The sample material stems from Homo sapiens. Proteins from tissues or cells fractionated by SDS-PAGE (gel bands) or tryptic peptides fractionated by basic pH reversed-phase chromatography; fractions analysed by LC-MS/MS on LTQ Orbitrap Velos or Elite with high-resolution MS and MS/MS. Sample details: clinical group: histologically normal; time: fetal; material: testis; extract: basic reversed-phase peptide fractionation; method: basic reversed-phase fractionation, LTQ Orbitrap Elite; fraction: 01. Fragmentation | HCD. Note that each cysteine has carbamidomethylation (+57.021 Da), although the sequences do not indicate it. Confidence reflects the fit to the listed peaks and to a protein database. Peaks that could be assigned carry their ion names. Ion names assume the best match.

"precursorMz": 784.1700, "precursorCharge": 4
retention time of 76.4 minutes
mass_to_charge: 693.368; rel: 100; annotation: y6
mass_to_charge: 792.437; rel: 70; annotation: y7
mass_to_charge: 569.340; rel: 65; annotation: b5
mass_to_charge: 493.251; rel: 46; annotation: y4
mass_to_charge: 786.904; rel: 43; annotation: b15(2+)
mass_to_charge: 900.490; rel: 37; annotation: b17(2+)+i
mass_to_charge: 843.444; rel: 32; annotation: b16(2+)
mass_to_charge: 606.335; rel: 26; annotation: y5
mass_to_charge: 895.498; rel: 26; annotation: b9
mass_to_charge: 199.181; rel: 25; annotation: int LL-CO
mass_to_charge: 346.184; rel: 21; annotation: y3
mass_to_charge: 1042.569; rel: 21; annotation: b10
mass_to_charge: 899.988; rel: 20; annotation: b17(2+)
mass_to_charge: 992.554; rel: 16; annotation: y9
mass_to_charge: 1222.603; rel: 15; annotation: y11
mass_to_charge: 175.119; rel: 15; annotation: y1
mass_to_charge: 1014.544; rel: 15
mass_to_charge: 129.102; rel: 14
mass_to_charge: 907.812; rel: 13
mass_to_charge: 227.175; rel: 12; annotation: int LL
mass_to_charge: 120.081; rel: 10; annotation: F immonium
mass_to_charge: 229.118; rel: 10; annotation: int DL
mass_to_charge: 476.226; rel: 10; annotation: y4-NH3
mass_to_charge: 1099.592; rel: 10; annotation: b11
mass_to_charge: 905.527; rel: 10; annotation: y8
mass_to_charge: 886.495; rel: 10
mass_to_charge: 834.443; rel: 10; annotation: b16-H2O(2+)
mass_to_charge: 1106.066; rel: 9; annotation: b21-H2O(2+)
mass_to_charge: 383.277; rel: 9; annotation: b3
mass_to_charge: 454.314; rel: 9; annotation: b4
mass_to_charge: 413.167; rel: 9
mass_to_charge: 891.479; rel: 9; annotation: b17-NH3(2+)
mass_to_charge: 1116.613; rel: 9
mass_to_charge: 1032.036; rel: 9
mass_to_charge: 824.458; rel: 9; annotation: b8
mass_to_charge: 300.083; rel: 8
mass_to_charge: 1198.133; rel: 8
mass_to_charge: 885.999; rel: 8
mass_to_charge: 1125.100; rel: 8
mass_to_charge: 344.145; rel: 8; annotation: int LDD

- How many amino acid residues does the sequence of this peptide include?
  Length: 29 residues.

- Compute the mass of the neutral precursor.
  That works out to 3132.651 Da: (m/z − 1.00728) × 4.

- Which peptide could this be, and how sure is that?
  RLLADPTGAFGKETDLLLDDSLVSIFGNR (confident, 99%)

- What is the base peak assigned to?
  You are looking at y6 at m/z 693.368, which corresponds to the last 6 residues (SIFGNR), charge 1+.

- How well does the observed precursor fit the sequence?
  From the calculated m/z, 784.1687, an error of +1.7 ppm follows.